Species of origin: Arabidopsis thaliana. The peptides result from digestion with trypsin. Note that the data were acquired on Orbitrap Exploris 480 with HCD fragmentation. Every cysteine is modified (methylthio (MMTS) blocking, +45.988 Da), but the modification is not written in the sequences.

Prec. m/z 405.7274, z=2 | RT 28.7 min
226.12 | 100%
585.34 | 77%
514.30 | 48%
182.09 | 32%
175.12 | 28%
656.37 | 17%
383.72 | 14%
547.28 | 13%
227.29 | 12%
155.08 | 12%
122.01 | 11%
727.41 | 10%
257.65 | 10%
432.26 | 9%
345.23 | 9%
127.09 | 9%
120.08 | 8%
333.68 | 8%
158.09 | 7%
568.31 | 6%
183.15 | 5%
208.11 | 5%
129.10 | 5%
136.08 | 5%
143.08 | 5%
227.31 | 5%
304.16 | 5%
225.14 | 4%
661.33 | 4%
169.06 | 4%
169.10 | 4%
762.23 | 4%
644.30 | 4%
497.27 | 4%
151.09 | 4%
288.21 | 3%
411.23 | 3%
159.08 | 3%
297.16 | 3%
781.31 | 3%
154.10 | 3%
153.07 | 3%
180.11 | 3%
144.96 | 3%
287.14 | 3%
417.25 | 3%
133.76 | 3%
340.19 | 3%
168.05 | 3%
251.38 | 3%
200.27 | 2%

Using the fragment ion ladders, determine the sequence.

The precursor ion at m/z 405.7274 carries charge 2+, so its neutral mass is 809.440 Da.

Starting from water plus a proton (19.018), the y series reads from the C-terminus:
y1 175.12: +156.10 = R
y2 304.16: +129.04 = E
y3 417.25: +113.09 = L/I
y4 514.30: +97.05 = P
y5 585.34: +71.04 = A
y6 656.37: +71.03 = A
y7 727.41: +71.04 = A
Interval from the last y ion to the full peptide (MH+): 83.04 = T(-18.01)

For the b series, read from the N-terminus and start from a proton (1.007):
b2 155.08: +154.07 = tentatively G + P, order unknown
b3 226.12: +71.04 = A
b4 297.16: +71.04 = A

Assigned peptide T(-h2o)AAAPIER, theoretical mass 809.440 Da. Telling L from I takes more than these masses.

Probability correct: 90%
Matched peaks: a2+ (127.09) | internal AA (143.08) | b2+ (155.08) | y1-NH3+ (158.09) | internal AP (169.10) | y1+ (175.12) | b3-H2O+ (208.11) | b3+ (226.12) | y4++ (257.65) | y2-NH3+ (287.14) | b4+ (297.16) | y2+ (304.16) | internal PIE (340.19) | internal APIE (411.23) | y3+ (417.25) | y4-NH3+ (497.27) | y4+ (514.30) | y5-NH3+ (568.31) | y5+ (585.34) | y6+ (656.37) | y7+ (727.41)